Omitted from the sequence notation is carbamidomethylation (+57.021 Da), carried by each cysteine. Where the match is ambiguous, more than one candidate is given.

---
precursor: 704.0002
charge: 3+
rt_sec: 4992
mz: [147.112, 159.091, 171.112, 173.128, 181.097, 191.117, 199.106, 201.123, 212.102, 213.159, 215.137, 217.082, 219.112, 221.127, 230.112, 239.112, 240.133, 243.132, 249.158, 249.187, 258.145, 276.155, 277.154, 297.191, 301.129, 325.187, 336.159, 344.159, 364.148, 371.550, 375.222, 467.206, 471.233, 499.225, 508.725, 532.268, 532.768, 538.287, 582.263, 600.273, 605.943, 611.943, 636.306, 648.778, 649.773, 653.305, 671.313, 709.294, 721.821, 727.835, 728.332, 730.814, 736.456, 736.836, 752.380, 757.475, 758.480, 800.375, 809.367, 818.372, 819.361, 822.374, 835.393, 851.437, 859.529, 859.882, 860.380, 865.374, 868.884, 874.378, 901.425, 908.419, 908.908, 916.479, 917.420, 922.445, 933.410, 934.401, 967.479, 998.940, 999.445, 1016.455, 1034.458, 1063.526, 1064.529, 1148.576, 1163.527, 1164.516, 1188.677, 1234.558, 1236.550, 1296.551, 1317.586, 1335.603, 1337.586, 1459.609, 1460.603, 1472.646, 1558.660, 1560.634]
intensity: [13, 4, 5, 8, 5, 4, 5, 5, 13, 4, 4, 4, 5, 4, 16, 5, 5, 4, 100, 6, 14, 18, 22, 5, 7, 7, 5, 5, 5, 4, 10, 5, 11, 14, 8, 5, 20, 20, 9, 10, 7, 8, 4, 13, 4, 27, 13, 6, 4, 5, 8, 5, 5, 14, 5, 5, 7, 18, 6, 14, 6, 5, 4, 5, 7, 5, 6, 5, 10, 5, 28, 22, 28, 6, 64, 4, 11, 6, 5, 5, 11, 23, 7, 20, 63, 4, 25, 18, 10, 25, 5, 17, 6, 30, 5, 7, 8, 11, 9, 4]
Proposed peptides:
1. IYPTYHTAFDTFDYVEK 0.99
Formula: C101H136N20O30
Theoretical neutral mass: 2108.9731 Da
Precursor mass error: +2.7 ppm
Matched intensity: 61%
Backbone bonds with an ion: 16 of 16
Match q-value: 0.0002
Neutral mass: 2108.979 Da
Residues whose order the peaks leave open: none
Matched peaks:
147.11 → y1
276.16 → y2
375.22 → y3
538.29 → y4
653.31 → y5
800.38 → y6
901.43 → y7
1016.46 → y8
508.73 → y8^2
1163.53 → y9
582.26 → y9^2
1234.56 → y10
1335.60 → y11
1472.65 → y12
736.84 → y12^2
818.37 → y13^2
868.88 → y14^2
917.42 → y15^2
611.94 → y15^3
998.94 → y16^2
277.15 → b2
258.15 → y2-H2O
999.45 → y8-NH3
1317.59 → y11-H2O
727.84 → y12-H2O^2
728.33 → y12-NH3^2
809.37 → y13-H2O^2
859.88 → y14-H2O^2
860.38 → y14-NH3^2
908.42 → y15-H2O^2
908.91 → b15-H2O^2
249.16 → a2
171.11 → int. PT-CO
181.10 → int. PT-H2O
191.12 → int. AF-CO
199.11 → int. PT
217.08 → int. DT
219.11 → int. AF
239.11 → int. HT
301.13 → int. YH
364.15 → int. FDT
499.23 → int. PTYH
600.27 → int. PTYHT
671.31 → int. PTYHTA

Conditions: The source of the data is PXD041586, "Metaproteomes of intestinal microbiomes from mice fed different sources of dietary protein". The sample: strain: C57BL/6J; material: feces; treatment: 20% casein protein diet. The digesting enzyme was trypsin. Mass spectrometer: Q Exactive HF. Fragmentation method: HCD.